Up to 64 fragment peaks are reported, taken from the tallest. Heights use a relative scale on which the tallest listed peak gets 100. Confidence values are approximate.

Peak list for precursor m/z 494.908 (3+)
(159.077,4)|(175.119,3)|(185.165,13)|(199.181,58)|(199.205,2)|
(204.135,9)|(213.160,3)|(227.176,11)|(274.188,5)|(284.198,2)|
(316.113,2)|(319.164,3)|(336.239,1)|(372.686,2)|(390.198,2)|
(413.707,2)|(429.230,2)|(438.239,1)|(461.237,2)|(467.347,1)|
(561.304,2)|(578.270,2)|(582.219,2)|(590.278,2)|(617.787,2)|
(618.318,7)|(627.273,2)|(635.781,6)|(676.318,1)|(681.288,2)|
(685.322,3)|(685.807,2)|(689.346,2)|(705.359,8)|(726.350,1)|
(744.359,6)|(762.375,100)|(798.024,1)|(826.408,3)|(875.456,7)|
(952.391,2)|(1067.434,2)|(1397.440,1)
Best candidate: LVDAEEHVEAAN[Deamidated]GK 99%
Chemical formula: C62H99N17O25
Calculated mass: 1481.6998 Da
Cleavages seen: 10 of 13
Interpreted peaks: 185.165 a2 | 204.135 y2 | 213.160 b2 | 319.164 y3 | 390.198 y4 | 413.707 y8++ | 461.237 y5 | 578.270 y11++ | 590.278 y6 | 627.273 y12-NH3++ | 635.781 y12++ | 676.318 y13-H2O++ | 685.322 y13++ | 689.346 y7 | 826.408 y8

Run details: The study's record names Ramazzottius varieornatus and Hypsibius exemplaris. Sample conditions: material: storage cells; treatment: starved 48 h. Proteins were proteolysed with trypsin. The instrument was Orbitrap Exploris 480, and the fragmentation method was HCD.